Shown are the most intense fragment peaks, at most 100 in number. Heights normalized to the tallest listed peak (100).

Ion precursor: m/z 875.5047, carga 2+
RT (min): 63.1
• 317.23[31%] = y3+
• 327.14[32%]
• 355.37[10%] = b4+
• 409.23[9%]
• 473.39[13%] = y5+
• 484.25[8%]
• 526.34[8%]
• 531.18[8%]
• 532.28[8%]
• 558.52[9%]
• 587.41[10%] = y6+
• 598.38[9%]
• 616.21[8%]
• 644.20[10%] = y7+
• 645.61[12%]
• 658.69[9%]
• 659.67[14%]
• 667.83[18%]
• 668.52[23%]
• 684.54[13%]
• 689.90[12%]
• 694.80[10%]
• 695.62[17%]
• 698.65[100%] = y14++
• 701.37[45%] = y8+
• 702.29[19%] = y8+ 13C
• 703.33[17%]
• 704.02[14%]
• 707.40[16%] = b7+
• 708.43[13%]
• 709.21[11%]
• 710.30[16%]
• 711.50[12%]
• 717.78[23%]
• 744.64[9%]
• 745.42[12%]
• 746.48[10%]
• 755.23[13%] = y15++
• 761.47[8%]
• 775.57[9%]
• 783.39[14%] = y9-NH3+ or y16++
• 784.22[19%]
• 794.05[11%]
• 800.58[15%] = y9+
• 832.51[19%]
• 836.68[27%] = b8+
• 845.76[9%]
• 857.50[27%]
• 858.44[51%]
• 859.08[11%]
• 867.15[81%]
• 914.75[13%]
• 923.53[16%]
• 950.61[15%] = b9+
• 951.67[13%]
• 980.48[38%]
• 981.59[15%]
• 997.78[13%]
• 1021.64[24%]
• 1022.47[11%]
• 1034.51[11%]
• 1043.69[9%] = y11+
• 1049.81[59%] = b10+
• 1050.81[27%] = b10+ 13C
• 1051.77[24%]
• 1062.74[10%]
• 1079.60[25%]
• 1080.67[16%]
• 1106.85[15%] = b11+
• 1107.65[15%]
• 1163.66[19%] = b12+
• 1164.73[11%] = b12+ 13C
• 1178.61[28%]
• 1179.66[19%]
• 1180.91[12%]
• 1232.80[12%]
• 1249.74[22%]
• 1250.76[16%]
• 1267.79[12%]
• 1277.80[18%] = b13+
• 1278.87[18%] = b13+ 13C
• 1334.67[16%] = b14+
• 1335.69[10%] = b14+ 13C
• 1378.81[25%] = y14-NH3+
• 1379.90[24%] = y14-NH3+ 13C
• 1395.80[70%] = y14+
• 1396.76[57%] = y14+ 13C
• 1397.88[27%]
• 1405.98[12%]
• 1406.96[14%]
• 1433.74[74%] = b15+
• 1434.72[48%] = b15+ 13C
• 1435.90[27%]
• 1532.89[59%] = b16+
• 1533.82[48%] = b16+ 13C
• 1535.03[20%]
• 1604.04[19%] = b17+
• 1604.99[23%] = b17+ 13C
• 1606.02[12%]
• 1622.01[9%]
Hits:
#1 ALGIPVRENVGGNGVVAK - 99%
Modified residues: none; Elemental formula: C76H132N24O23; Calculated mass: 1748.9897 Da; Precursor error: +2.9 ppm; Matched intensity: 47%; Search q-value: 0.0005; Residues the ladder does not order: A1-G3, P5-R7

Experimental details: Sample species: Thermaerobacillus caldiproteolyticus. Sample details: strain: 1A02591; material: culture supernatant (secretome); medium: casein medium (0.3% casein, 0.2% yeast extract, artificial seawater, pH 7.5); time: 12 h growth at 55°C; extract: TCA/acetone precipitated proteins, trypsin digest; genome: JAEILW000000000. The proteins were cleaved with trypsin. Acquired on LTQ Orbitrap Elite with CID. Fragments were measured at unit resolution, so match them within 0.5 m/z.